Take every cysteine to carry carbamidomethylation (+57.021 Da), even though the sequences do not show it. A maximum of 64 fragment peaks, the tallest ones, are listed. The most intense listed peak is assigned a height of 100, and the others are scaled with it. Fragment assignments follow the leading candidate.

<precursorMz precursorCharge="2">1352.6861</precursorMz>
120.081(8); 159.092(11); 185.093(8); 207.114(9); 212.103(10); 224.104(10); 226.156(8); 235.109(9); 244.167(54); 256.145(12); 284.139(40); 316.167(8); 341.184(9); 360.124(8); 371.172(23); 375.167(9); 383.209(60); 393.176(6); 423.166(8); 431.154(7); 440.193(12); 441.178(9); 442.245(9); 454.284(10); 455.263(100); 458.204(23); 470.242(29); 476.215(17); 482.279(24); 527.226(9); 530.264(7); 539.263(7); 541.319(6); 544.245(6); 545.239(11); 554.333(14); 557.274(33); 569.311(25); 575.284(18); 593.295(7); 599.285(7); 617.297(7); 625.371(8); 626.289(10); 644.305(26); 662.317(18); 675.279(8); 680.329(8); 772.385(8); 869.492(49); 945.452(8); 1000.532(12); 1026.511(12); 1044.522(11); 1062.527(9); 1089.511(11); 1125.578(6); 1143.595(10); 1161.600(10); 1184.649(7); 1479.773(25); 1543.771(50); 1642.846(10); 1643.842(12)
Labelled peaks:
ion	m/z
imm F	120.081
imm W	159.092
int(SP)	185.093
a2	207.114
int(PN)	212.103
y2-18	226.156
b2	235.109
y2	244.167
int(PW-28)	256.145
int(PW)	284.139
int(PFA)	316.167
y3-17	341.184
int(PM[Oxidation]D)	360.124
int(SPW)	371.172
b4-18	375.167
int(PWV)	383.209
b4	393.176
y4	455.263
int(VSPW)	470.242
b5-18	476.215
int(PWVV)	482.279
int(PM[Oxidation]DAL)	544.245
y5	554.333
b6-18	575.284
b6	593.295
y6	625.371
b7-18	662.317
b7	680.329
y14^2	772.385
y8	869.492
b9-18	945.452
y9	1000.532
b10-18	1044.522
b10	1062.527
b11-18	1143.595
b11	1161.600
y11	1184.649
y14-64	1479.773
y14	1543.771
y15	1642.846
y15 M+1	1643.842
Candidate sequences:
1. SFGTTVSPWVVPM[Oxidation]DALMPFAVPNPK [secure]
Modified residues: oxidation on M13; Chemical formula: C126H190N28O34S2; Precursor error: +5.0 ppm; Backbone bonds with an ion: 13 of 24; From protein: Fumarylacetoacetase (FAH, P16930); Location: 254-278; Organism: Homo sapiens; Residues the ladder does not order: S1-F2, G3-T4, T5-V6, P8-V10, P12-D14, A15-L16, P18-F19, P22-N23, P24-K25

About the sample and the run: Sample organism: Homo sapiens. Conditions of this sample: method: Q Exactive, LC-MS/MS. For digestion, trypsin was used. Precursor fragmentation: HCD.